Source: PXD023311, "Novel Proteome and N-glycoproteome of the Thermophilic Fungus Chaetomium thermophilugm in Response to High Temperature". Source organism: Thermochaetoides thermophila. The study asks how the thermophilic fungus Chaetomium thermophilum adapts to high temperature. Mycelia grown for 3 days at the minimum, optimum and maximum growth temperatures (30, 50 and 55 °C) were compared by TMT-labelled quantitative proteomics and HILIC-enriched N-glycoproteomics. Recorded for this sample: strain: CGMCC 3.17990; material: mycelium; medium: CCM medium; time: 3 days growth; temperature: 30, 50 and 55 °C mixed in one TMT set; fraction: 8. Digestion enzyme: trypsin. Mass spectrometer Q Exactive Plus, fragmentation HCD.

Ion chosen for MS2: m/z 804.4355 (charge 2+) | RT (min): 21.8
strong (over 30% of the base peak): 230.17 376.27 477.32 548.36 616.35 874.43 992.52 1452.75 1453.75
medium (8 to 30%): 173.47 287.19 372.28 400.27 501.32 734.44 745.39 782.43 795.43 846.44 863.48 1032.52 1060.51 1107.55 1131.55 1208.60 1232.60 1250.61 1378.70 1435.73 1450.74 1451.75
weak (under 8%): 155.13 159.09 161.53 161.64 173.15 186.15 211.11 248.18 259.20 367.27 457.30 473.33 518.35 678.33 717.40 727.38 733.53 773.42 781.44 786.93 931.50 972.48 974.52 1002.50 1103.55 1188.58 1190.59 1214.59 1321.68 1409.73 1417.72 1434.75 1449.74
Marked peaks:
m/z 376.27: y1
m/z 477.32: y2
m/z 548.36: y3
m/z 734.44: y4
m/z 863.48: y5
m/z 992.52: y6
m/z 1107.55: y7
m/z 1208.60: y8
m/z 1321.68: y9
m/z 287.19: b1
m/z 400.27: b2
m/z 501.32: b3
m/z 616.35: b4
m/z 745.39: b5
m/z 874.43: b6
m/z 1060.51: b7
m/z 1131.55: b8
m/z 1232.60: b9
m/z 974.52: y6-H2O
m/z 1190.59: y8-H2O
m/z 727.38: b5-H2O
m/z 1214.59: b9-H2O
m/z 259.20: a1
m/z 372.28: a2
m/z 473.33: a3
m/z 717.40: a5
m/z 846.44: a6
m/z 1032.52: a7
m/z 1103.55: a8
m/z 795.43: precursor-H2O(2+)
m/z 159.09: imm W
m/z 230.17: tag ion
Peptide: (tmt)-GLTDEEWATK(tmt), 99%
Formula: C66[13C]8H116N14[15N]2O23
Precursor mass error: -2.7 ppm
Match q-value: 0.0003
Protein: L-serine ammonia-lyase (CTHT_0061490, G0SFB8)
Location: 279-288
Observed mass: 1606.856 Da
Order taken from the database: none